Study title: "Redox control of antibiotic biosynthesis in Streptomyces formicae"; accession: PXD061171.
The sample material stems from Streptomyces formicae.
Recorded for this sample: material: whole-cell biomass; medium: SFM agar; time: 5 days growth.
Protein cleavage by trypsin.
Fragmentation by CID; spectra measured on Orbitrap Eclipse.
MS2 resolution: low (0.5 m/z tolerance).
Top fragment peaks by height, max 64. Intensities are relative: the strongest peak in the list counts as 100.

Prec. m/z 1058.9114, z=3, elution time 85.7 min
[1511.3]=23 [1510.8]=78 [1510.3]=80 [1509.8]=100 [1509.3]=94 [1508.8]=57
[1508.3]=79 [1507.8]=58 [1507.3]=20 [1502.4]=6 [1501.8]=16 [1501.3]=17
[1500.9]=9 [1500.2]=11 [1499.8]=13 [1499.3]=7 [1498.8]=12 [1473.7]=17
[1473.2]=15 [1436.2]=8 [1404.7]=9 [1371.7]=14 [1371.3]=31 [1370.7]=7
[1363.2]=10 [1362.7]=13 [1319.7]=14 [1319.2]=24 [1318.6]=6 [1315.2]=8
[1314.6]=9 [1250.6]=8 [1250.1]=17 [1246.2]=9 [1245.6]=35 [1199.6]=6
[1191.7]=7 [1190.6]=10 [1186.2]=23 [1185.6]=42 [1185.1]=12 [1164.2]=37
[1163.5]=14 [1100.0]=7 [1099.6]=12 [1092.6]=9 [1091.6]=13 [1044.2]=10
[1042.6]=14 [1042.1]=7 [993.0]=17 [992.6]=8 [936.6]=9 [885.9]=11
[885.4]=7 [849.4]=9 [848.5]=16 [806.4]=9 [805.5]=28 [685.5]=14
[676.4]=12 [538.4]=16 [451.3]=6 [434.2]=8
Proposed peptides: unknown
Precursor neutral mass: 3173.712 Da